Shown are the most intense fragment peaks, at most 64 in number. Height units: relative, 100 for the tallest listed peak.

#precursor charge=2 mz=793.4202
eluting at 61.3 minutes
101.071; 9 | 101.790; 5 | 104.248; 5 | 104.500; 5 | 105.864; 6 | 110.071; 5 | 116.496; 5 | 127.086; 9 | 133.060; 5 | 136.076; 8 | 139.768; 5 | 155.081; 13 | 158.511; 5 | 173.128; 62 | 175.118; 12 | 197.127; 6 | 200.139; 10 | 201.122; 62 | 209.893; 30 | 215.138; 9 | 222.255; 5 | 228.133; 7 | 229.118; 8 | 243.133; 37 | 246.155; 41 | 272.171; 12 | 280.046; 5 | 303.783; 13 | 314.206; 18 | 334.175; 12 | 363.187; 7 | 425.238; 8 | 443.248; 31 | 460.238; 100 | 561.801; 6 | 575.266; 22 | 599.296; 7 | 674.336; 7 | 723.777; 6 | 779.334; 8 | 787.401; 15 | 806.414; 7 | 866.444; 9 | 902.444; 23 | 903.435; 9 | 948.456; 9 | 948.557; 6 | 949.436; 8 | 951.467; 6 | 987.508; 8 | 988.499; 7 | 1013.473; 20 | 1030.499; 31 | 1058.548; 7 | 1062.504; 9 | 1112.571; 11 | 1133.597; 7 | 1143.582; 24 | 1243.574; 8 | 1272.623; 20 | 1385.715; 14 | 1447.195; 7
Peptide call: TVIEIQDLVDPSEK, probability 99%
Formula: C69H116N16O26
Precursor mass error: +0.7 ppm
Cleavage: one end was not made by the enzyme
Fragment ions:
| m/z | ion |
|---|---|
| 460.24 | y4 |
| 173.13 | a2 |
| 201.12 | b2 |
| 243.13 | IE internal |
| 1030.50 | y9 |
| 443.25 | b4 |
| 1143.58 | y10 |
| 902.44 | y8 |
| 575.27 | y5 |
| 1013.47 | y9-NH3 |
| 1272.62 | y11 |
| 314.21 | b3 |
| 1385.72 | y12 |
| 101.07 | Q immonium |
| 215.14 | IE-CO internal |
| 425.24 | b4-H2O |
| 229.12 | DL internal |
| 363.19 | y3 |
| 674.34 | y6 |

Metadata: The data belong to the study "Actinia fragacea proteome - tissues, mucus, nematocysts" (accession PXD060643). In terms of species, the sample is from Actinia fragacea. The sample: extract: SDT buffer protein extract, trypsin digest. The digestion used trypsin. Fragment spectra were generated by HCD and measured on Q Exactive HF.